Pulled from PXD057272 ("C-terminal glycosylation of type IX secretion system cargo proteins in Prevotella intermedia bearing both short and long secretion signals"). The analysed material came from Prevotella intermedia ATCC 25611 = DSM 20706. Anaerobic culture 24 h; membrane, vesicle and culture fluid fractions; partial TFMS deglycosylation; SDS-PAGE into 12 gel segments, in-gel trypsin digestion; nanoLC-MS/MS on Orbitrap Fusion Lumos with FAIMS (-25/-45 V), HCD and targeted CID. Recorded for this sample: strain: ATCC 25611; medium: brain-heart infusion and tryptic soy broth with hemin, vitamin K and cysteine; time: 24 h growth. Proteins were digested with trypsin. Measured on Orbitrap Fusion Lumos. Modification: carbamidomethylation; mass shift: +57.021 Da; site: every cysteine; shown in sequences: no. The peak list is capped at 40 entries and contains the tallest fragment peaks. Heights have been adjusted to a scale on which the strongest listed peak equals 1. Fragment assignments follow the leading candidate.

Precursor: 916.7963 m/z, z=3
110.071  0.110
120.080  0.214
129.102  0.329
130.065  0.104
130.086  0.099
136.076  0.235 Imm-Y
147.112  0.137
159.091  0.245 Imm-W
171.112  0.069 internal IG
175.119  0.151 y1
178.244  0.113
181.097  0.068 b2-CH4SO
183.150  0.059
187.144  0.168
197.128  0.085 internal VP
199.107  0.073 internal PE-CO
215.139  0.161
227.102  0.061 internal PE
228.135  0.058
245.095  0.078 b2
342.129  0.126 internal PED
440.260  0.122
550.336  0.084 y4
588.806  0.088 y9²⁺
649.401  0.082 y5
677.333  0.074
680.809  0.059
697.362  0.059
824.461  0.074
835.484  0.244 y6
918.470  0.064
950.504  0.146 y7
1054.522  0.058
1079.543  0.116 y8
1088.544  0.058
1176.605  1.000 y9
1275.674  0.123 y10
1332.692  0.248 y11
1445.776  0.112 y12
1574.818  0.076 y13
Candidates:
1) M(ox)PQSSIKEWAEIGVPEDWVYVLR - 99%
Modified residues: oxidation on M1
Elemental formula: C126H190N30O37S
Theoretical neutral mass: 2747.3629 Da
Mass error: +1.5 ppm
Intensity explained: 62%
Bond coverage: 12 of 22
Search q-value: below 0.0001
From protein: Lysine--tRNA ligase (lysS, A0A246EX50)
Residues: 505-527
Species: Prevotella intermedia
Precursor neutral mass: 2747.367 Da